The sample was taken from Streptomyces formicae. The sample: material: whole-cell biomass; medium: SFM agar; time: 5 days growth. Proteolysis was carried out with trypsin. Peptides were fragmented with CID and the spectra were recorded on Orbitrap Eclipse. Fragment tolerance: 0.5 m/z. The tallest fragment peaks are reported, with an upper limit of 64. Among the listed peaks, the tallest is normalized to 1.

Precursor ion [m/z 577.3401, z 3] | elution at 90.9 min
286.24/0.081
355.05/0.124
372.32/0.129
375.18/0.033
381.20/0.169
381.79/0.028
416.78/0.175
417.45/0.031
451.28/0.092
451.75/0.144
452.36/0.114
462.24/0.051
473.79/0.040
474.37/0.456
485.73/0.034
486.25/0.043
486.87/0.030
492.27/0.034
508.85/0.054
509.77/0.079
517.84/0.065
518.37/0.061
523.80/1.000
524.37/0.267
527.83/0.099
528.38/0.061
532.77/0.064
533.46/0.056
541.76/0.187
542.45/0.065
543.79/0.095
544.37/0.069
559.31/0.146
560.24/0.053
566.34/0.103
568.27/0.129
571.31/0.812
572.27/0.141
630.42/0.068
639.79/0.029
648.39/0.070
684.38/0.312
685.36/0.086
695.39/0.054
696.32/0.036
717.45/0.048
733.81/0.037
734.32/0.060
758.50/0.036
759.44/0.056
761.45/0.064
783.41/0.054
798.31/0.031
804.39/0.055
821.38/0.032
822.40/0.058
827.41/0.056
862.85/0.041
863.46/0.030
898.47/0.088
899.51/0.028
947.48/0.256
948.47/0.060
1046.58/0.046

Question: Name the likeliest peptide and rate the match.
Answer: (tmtpro)-EITIADVLPVAER - 0.99

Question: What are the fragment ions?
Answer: 375.18 y(3)+, 571.31 y(5)+, 684.38 y(6)+, 783.41 y(7)+, 898.47 y(8)+, 541.76 y(10)++, 648.39 b(3)+, 761.45 b(4)+, 381.20 b(4)++, 416.78 b(5)++, 947.48 b(6)+, 1046.58 b(7)+, 523.80 b(7)++, 630.42 b(3)-H2O+, 286.24 y(5)++ or y(2)-H2O+, 474.37 b(6)++ or y(4)+, 572.27 y(5)+ isotope, 685.36 y(6)+ isotope, 899.51 y(8)+ isotope, 948.47 b(6)+ isotope

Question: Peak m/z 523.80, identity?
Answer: Assignment for m/z 523.80: b(7)++, i.e. the first 7 residues (EITIADV), charge 2+.

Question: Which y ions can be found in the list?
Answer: y3, y5, y6, y7, y8 and y10.